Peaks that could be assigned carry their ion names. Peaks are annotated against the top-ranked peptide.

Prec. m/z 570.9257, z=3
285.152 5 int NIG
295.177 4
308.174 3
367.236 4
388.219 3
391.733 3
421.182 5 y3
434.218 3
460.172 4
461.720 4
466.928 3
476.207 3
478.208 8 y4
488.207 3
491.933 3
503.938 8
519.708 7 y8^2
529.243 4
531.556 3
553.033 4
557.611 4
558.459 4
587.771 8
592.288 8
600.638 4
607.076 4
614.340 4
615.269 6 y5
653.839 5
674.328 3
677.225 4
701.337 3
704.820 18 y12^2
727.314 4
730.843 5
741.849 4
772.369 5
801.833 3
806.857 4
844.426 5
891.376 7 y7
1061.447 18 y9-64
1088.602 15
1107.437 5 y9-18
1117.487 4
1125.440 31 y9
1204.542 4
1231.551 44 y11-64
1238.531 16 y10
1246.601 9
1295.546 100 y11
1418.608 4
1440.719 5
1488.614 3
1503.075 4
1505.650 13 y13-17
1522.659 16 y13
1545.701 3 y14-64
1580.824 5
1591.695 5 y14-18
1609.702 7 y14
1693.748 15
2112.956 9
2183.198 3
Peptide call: TSNIGLSM[+15.9949]EFHGNC[+57.0215]K
Estimated confidence: very high
Bonds covered: 11 of 14; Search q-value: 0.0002; Source protein: Exportin-4 (Xpo4, Q9ESJ0); Stretches of unproven order: E9-F10, N13-K15

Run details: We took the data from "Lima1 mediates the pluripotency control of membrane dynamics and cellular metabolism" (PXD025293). The sample was taken from Mus musculus. Sample details: treatment: proximity-dependent biotinylation of Lima1 interactors; extract: anti-biotin antibody enrichment of biotinylated peptides. Enzyme: trypsin. The mass spectrometer used for acquisition was timsTOF Pro. Fragment peaks have been charge-reduced to 1+ wherever their charge could be determined.